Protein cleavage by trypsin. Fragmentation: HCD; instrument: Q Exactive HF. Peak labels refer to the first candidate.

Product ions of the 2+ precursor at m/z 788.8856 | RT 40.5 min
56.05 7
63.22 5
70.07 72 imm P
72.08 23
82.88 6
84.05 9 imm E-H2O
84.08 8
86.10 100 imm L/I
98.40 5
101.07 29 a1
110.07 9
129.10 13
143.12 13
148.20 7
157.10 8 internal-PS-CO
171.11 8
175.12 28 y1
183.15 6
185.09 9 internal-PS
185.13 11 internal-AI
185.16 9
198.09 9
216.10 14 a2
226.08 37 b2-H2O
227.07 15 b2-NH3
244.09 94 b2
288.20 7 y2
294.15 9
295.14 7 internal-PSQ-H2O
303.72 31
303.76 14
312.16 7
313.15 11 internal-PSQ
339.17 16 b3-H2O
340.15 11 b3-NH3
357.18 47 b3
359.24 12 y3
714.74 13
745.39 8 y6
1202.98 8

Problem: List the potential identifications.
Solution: QDLPSQYEQEAIR
Match probability: 0.99

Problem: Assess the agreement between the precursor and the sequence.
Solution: Error +2.4 ppm vs. calculated m/z 788.8837.

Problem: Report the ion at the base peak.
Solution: The ion imm L/I accounts for m/z 86.10: the immonium ion of leucine or isoleucine.